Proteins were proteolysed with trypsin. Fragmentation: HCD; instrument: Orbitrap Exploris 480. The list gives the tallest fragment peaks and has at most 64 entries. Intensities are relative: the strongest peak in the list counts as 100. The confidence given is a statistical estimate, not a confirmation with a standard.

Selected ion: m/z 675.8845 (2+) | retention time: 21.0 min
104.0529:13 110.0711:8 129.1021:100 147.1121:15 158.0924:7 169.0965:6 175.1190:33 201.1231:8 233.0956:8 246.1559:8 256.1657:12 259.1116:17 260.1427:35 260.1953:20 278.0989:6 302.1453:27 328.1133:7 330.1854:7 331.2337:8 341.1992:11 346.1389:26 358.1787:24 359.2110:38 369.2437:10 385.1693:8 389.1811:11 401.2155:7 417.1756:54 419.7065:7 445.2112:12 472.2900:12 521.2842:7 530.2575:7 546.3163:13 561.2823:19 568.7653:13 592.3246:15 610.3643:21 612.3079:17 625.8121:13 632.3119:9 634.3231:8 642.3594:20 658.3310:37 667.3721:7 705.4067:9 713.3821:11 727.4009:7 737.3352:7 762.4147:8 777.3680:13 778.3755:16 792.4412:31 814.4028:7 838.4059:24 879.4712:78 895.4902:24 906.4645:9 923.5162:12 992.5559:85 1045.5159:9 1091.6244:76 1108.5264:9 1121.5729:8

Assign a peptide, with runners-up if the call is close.
MKVLSSLASMKR
Assignment confidence: 99%

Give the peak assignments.
y9 (992.5559), y8 (879.4712), y10 (1091.6244), b3 (359.2110), b2 (260.1427), y1 (175.1190), y7 (792.4412), y11++ (610.3643), y5 (592.3246), imm. M (104.0529), y10++ (546.3163), b4 (472.2900), b3-H2O (341.1992), y6 (705.4067), internal LS (201.1231), y4 (521.2842), y1-NH3 (158.0924), precursor-NH3++ (667.3721)

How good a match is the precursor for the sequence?
Calculated m/z: 675.8834; error: +1.6 ppm.

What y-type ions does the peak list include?
y1, y4, y5, y6, y7, y8, y9, y10 and y11.

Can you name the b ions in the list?
b2, b3 and b4.

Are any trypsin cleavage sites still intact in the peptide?
The number of missed sites is 2: after K2 and K11.